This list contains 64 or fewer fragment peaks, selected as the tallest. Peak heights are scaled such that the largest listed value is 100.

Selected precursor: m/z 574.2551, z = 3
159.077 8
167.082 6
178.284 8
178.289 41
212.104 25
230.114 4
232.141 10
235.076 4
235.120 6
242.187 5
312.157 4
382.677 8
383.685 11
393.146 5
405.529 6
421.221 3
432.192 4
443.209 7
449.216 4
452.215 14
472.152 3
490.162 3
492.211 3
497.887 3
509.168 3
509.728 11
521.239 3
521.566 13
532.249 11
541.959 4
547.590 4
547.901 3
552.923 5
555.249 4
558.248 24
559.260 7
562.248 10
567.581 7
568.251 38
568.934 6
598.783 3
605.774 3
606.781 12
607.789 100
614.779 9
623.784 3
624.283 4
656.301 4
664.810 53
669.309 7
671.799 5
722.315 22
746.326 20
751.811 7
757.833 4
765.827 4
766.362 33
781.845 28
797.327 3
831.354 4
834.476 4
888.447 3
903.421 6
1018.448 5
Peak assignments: 232.141 = y2 | 532.249 = y6 | 669.309 = y7 | 766.362 = y8 | 383.685 = y8++ | 903.421 = y9 | 452.215 = y9++ | 1018.448 = y10 | 509.728 = y10++ | 559.260 = y11++ | 607.789 = y12++ | 664.810 = y13++ | 746.326 = y14++ | 497.887 = y14+++ | 781.845 = y15++ | 521.566 = y15+++ | 555.249 = y16+++ | 159.077 = b2 | 230.114 = b3 | 393.146 = b4 | 443.209 = y9-H2O++ | 598.783 = y12-H2O++ | 656.301 = y13-NH3++ | 212.104 = b3-H2O | 490.162 = b5-NH3 | 568.251 = precursor-H2O+++ | 235.076 = AM(diox) internal | 235.120 = HP internal | 312.157 = PVD internal | 449.216 = PVDH internal
Candidate peptides:
- GTAM(diox)NPVDHPHGGGEGR (good, 90%)
Mods: dioxidation on M4 | Theoretical neutral mass: 1719.7383 Da | Error: +3.0 ppm | Bonds covered: 12 of 16 | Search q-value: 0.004 | Organism: Escherichia coli | Measured neutral mass: 1719.743 Da | Stretches of unproven order: G12-E15, G16-R17

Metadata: The origin of the sample is Escherichia coli. Recorded for this sample: fraction: peptide SEC fraction 11. Peptides were generated by digestion with trypsin. Instrument: Orbitrap Fusion Lumos (fragmentation by HCD).